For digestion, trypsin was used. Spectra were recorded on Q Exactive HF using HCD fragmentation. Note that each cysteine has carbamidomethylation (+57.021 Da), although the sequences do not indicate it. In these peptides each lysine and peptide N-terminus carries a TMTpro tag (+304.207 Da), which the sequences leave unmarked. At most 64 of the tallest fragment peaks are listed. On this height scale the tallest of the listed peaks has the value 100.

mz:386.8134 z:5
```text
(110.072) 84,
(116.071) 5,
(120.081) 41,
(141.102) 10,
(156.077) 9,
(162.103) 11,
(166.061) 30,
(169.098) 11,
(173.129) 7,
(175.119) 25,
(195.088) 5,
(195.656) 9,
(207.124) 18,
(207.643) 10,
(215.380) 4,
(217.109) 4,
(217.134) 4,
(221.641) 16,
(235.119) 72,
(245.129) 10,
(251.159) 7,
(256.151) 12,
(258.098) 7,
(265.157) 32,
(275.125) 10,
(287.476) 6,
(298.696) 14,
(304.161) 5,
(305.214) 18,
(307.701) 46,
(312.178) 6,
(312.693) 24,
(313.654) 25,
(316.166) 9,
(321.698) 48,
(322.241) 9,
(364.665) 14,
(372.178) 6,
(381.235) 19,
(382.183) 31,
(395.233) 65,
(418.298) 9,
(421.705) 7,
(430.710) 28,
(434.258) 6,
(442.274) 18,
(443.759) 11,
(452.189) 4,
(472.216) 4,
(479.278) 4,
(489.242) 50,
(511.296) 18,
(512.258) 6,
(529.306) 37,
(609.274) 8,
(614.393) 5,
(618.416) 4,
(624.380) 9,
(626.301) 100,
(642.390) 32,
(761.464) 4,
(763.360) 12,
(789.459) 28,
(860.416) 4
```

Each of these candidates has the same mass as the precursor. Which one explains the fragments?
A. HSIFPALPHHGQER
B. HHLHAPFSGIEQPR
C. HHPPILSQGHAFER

A; HSIFPALPHHGQER. The matched b and y ions number 20 for A, 3 for B and 5 for C.

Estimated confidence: confident, 99%
Annotation: 110.072 Imm-H, 120.081 Imm-F, 141.102 PA-CO internal, 169.098 PA internal, 175.119 y(1), 195.088 HG internal, 207.124 PH-CO internal, 217.134 FP-CO internal, 221.641 b(1)²⁺, 235.119 PH internal, 245.129 FP internal, 256.151 b(2)-H2O²⁺, 265.157 b(2)²⁺, 275.125 HH internal, 287.476 y(7)³⁺, 304.161 y(2), 305.214 intact tag, 312.693 b(3)-H2O²⁺, 313.654 y(5)²⁺, 316.166 FPA internal, 321.698 b(3)²⁺, 372.178 PHH internal, 382.183 y(6)²⁺, 395.233 b(4)²⁺, 421.705 y(7)-H2O²⁺, 430.710 y(7)²⁺, 442.274 b(1), 443.759 b(5)²⁺, 452.189 HGQE internal, 472.216 y(4)-NH3, 479.278 b(6)²⁺, 489.242 y(4), 511.296 b(2)-H2O, 529.306 b(2), 609.274 y(5)-NH3, 614.393 a(3), 624.380 b(3)-H2O, 626.301 y(5), 642.390 b(3), 761.464 a(4), 763.360 y(6), 789.459 b(4), 860.416 y(7)